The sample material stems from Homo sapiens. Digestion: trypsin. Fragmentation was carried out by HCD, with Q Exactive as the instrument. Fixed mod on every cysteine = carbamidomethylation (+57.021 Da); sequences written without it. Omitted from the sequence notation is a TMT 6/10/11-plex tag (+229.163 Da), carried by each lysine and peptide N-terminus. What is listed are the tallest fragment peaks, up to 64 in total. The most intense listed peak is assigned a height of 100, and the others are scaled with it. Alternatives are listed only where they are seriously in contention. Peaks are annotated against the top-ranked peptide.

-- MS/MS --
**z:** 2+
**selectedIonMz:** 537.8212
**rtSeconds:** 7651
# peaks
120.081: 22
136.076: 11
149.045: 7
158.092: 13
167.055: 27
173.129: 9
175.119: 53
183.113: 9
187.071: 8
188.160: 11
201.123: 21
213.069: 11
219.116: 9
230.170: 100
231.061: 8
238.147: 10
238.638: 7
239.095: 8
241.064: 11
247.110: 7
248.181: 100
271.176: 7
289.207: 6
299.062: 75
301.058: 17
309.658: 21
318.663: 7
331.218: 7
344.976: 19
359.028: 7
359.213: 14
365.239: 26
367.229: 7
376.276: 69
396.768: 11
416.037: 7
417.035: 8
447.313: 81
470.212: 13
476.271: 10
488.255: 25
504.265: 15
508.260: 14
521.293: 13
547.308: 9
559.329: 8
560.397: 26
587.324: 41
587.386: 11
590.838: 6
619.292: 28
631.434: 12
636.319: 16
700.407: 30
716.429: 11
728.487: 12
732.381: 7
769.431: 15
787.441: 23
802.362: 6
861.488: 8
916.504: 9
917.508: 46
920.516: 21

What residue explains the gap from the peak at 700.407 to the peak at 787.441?
Gap of 87.034 observed, consistent with residue mass 87.032 for serine (S).

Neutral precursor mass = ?
It comes to 1073.628 Da, via (m/z − 1.00728) × 2.

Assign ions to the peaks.
  230.170 whole tag
  175.119 y1
  587.324 b3
  700.407 b4
  488.255 b2
  787.441 b5
  769.431 b5-H2O
  359.213 b1
  158.092 y1-NH3
  587.386 y5
  716.429 y6
  559.329 a3
  331.218 a1
  271.176 y2-NH3

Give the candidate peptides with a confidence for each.
EEVLSLR, secure, 99%
Further peaks fit a co-eluting peptide: QYDIDDAIAK, charge 3, m/z 537.30; its peaks: y1 376.276, y2 447.313, b2 521.293, y3 560.397, y4 631.434, b3 636.319, y6 861.488